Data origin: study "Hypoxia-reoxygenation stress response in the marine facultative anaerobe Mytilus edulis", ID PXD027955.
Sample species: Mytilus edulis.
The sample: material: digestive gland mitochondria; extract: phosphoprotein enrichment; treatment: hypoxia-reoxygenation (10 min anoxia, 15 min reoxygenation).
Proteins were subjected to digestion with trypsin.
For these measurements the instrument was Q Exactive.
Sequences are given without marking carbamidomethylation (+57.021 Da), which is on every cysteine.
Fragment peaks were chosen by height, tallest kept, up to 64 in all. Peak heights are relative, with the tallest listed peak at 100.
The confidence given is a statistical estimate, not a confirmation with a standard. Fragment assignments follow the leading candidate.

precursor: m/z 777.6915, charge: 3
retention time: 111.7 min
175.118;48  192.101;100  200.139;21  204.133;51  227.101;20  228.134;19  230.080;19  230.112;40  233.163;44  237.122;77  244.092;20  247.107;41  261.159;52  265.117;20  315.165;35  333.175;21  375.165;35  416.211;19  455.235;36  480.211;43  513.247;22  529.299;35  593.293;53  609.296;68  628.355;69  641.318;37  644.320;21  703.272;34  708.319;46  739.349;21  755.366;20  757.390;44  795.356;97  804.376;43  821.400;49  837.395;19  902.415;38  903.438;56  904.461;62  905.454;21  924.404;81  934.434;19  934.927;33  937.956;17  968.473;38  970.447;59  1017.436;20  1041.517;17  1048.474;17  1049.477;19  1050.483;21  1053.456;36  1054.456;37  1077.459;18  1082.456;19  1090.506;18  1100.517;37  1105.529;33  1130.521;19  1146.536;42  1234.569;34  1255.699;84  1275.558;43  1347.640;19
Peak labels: 204.133: y2, 237.122: a2, 247.107: b2-H2O, 265.117: b2, 315.165: y3-H2O, 333.175: y3, 375.165: b3-H2O, 416.211: y4-CH4SO, 480.211: y4, 529.299: y5-CH4SO, 593.293: y5, 644.320: y6-CH4SO, 708.319: y6, 804.376: y7-NH3, 821.400: y7, 968.473: y8, 1105.529: y9, 1234.569: y10
Top hit: YTQAYNNELEHFLDIM(ox)EGK (prob. 0.99)
Mods: oxidation on M16 | Molecular formula: C103H151N25O35S | Error: +0.1 ppm | Share of listed intensity explained: 29% | Bond coverage: 10 of 18 | Protein: IolG (MEDL_61643, A0A8S3V0P9) | Neutral mass: 2330.053 Da | Order not fixed by the main ion series: Y1-T2, Q3-L9, G18-K19